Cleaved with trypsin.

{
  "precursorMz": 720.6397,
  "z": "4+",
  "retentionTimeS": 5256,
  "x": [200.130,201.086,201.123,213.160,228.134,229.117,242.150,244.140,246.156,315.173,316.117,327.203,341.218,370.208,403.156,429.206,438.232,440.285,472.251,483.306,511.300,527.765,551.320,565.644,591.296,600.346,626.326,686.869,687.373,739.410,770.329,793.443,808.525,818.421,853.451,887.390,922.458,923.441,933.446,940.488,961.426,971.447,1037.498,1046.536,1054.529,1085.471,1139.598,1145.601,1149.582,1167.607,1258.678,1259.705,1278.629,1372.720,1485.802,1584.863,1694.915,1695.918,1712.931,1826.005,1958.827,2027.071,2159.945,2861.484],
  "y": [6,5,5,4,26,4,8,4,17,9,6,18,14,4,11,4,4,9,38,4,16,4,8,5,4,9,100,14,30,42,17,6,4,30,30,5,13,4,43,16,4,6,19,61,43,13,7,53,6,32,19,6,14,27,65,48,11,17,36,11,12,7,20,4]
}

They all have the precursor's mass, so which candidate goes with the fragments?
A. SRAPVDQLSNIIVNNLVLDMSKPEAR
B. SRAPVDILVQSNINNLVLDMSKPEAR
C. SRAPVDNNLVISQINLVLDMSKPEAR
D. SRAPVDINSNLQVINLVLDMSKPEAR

Answer: D
Count the b and y ions that match: 15 for A, 17 for B, 16 for C and 27 for D.

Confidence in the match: 0.99
Interpreted peaks:
626.326 → b_6
1485.802 → y_13
1046.536 → y_9
1145.601 → y_10
1584.863 → y_14
933.446 → y_8
1054.529 → b_10
739.410 → b_7
472.251 → y_4
1712.931 → y_15
1167.607 → b_11
853.451 → b_8
687.373 → y_6
818.421 → y_7
1372.720 → y_12
228.134 → internal IN
1037.498 → b_10-NH3
1258.678 → y_11
327.203 → internal VIN
246.156 → y_2
1695.918 → y_15-NH3
511.300 → b_5
940.488 → b_9
341.218 → internal LQV
1278.629 → b_12-NH3
686.869 → y_12(2+)
922.458 → b_9-H2O
1694.915 → y_15-H2O
1826.005 → y_16
440.285 → internal VINL
315.173 → b_3
600.346 → y_5
242.150 → internal LQ
2027.071 → y_18
1149.582 → b_11-H2O
201.123 → internal DI-CO
201.086 → internal EA
229.117 → internal DI
213.160 → internal VI
923.441 → b_9-NH3
429.206 → internal INSN
527.765 → b_10(2+)
483.306 → a_5
370.208 → b_7(2+)
244.140 → b_2